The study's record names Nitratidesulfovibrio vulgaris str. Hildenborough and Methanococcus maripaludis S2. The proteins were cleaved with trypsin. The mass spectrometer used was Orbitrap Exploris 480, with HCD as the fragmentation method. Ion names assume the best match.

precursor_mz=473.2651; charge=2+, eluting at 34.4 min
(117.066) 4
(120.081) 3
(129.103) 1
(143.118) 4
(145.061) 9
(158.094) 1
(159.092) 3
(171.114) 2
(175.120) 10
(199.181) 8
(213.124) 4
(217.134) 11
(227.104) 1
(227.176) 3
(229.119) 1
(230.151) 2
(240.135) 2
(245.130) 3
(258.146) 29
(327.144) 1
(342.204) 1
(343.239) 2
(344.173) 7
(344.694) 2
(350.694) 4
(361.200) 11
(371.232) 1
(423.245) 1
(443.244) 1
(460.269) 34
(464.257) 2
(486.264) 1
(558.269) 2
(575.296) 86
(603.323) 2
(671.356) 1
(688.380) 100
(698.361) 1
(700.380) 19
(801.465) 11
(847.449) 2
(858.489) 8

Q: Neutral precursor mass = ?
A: It is 944.516 Da, since (m/z − 1.00728) × 2 gives that value.

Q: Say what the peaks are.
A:
- y1, 175.120
- y2, 361.200
- y3, 460.269
- y4, 575.296
- y5, 688.380
- y5 2+, 344.694
- y6, 801.465
- y7, 858.489
- b2, 145.061
- b3, 258.146
- b4, 371.232
- y1-NH3, 158.094
- y2-NH3, 344.173
- y3-NH3, 443.244
- y4-NH3, 558.269
- y5-NH3, 671.356
- b3-H2O, 240.135
- a2, 117.066
- a3, 230.151
- parent-H2O 2+, 464.257
- GL-CO internal, 143.118
- GL internal, 171.114
- LL-CO internal, 199.181
- LL internal, 227.176
- LD internal, 229.119
- LLD internal, 342.204
- immonium W, 159.092

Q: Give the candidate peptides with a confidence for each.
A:
- SGLLDVWR (prob. 99%)

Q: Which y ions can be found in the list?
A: y1, y2, y3, y4, y5, y6 and y7.